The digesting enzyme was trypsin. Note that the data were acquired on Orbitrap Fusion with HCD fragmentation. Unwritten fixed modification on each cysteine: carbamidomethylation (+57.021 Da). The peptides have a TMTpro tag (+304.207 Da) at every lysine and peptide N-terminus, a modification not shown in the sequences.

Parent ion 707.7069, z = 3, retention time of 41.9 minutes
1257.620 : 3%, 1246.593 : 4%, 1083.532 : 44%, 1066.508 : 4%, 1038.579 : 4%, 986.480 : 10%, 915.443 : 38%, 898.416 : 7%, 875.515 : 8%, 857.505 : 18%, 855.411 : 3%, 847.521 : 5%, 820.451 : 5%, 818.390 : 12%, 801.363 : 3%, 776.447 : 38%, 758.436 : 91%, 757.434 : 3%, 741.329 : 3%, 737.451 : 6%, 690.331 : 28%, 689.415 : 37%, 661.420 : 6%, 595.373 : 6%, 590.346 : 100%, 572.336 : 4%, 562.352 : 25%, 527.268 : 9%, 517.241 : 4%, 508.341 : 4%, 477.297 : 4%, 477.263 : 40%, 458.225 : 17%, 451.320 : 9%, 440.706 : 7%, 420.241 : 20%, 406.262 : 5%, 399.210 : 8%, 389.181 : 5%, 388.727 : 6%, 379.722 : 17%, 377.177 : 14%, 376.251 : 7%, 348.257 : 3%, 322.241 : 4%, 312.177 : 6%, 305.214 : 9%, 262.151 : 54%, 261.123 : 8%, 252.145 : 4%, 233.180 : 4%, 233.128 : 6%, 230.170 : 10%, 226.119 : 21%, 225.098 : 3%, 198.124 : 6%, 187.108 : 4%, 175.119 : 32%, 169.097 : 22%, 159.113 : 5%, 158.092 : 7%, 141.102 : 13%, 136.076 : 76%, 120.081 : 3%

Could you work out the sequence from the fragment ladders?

Since the precursor at m/z 707.7069 has charge 3+, its neutral mass is 2120.099 Da.

Stepping through the y ions from the C-terminus, beginning from water plus a proton (19.018):
y1 175.119: +156.101 = R
y2 312.177: +137.058 = H
y3 399.210: +87.033 = S
y4 527.268: +128.058 = Q
y5 690.331: +163.063 = Y
y6 818.390: +128.059 = Q
y7 915.443: +97.053 = P
y8 986.480: +71.037 = A
y9 1083.532: +97.052 = P
y10 1246.593: +163.061 = Y
Going from the last y ion to the whole peptide (MH+): 874.51 = residues left unassigned

b series | from N-terminus | start H+ (1.007):
b1 420.241: +419.234 = D with the terminal +304.21
b2 477.263: +57.022 = G
b3 590.346: +113.083 = L/I
b4 689.415: +99.069 = V
b5 776.447: +87.032 = S
b6 875.515: +99.068 = V
b7 1038.579: +163.064 = Y

With a calculated mass of 2120.098 Da, DGLVSVYPAPQYQSHR is the matched peptide. Telling L from I takes more than these masses.

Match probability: 0.99
Peaks accounted for:
m/z 590.346: b3
m/z 758.436: b5-H2O
m/z 136.076: immonium Y
m/z 1083.532: y9
m/z 477.263: b2
m/z 915.443: y7
m/z 776.447: b5
m/z 689.415: b4
m/z 175.119: y1
m/z 690.331: y5
m/z 562.352: a3
m/z 169.097: int. PA
m/z 226.119: int. PQ
m/z 420.241: b1
m/z 857.505: b6-H2O
m/z 458.225: y7^2
m/z 141.102: int. PA-CO
m/z 818.390: y6
m/z 986.480: y8
m/z 527.268: y4
m/z 305.214: tag ion
m/z 261.123: int. YP
m/z 875.515: b6
m/z 399.210: y3
m/z 158.092: y1-NH3
m/z 898.416: y7-NH3
m/z 312.177: y2
m/z 661.420: a4
m/z 233.128: int. YP-CO
m/z 198.124: int. PQ-CO
m/z 847.521: a6
m/z 389.181: int. PQY
m/z 159.113: int. VS-CO
m/z 187.108: int. VS
m/z 1038.579: b7
m/z 1066.508: y9-NH3
m/z 1246.593: y10
m/z 517.241: int. PQYQ
m/z 572.336: b3-H2O
m/z 801.363: y6-NH3
m/z 225.098: int. SH
m/z 741.329: int. PQYQSH